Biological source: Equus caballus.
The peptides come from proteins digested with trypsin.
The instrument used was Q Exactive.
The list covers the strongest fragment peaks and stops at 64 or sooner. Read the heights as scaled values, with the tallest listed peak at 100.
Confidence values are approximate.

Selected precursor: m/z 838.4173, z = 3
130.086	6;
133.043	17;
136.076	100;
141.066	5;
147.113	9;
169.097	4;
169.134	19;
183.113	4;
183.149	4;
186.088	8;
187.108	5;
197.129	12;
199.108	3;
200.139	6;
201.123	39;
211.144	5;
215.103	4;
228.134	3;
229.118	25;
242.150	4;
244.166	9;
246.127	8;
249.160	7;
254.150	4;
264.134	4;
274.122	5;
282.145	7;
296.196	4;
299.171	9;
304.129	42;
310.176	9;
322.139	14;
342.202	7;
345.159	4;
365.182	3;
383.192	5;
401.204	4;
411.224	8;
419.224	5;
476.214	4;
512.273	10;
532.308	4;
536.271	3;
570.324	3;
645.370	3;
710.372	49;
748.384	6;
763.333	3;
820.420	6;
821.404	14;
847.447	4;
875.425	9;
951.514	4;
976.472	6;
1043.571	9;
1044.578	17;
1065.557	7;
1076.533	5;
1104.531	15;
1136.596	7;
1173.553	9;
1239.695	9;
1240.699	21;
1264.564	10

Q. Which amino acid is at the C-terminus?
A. That is lysine (K).

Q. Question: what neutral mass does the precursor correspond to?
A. 2512.230 Da, obtained as 3 × (m/z − 1.00728).

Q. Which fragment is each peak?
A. Imm-Y (136.08) | y6 (710.37) | a2 (201.12) | b2 (229.12) | Imm-C(cam) (133.04) | b9 (1104.53) | y7-NH3 (821.40) | y4 (512.27) | b10 (1264.56) | y2 (310.18) | y1 (147.11) | b7 (875.43) | internal LAN (299.17) | internal C[+57.0215]L-CO (246.13) | y3 (411.22) | internal AN (186.09) | y9 (1065.56) | y10 (1136.60) | b3 (342.20) | internal NL-CO (200.14) | y7-H2O (820.42) | y1-NH3 (130.09) | b8 (976.47) | internal C[+57.0215]L (274.12) | a9 (1076.53) | internal LQ (242.15) | internal C[+57.0215]LA (345.16) | internal PTTT (401.20) | y8 (951.51) | internal NL (228.13) | b5 (645.37) | internal PT (199.11)

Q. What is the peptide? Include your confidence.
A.
* DLLFRDDTQC[+57.0215]LANLQPTTTYK | 0.99
Likely interfering peptide: GTYIPVPVVSELQSGK, 2+, precursor 837.46. Ions: b3 (322.14) | y4 (419.22) | y5 (532.31) | y7 (748.38) | y8 (847.45) | y10 (1043.57) | y12 (1239.70)